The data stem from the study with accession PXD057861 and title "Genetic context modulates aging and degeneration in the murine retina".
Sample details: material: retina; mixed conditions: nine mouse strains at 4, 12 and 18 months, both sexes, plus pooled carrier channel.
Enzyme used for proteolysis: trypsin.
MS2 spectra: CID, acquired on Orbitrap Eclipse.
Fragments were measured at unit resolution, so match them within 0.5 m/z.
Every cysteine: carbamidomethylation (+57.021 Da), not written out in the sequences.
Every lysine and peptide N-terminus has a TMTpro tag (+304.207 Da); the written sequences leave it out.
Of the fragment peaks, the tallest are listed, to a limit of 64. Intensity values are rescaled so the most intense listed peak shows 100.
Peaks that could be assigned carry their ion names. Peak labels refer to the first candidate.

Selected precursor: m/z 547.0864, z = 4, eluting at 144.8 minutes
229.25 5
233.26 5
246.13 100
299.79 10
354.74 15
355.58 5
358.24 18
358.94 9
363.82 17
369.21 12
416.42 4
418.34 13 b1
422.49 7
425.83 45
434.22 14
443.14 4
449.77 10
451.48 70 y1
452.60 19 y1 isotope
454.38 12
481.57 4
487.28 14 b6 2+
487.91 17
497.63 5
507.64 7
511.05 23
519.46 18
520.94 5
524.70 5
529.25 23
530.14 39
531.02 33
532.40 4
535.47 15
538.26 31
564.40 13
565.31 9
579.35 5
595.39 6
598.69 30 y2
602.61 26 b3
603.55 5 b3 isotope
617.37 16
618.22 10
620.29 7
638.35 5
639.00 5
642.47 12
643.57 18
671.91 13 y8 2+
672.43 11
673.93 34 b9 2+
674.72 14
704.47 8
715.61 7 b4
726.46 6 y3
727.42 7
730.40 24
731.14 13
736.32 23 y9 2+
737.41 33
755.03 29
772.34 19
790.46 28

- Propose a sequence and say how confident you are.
  ILALQENFLLQFK (near certain)

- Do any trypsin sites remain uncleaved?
  None present.

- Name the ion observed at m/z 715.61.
  Assignment for m/z 715.61: b4, i.e. the first 4 residues (ILAL), charge 1+.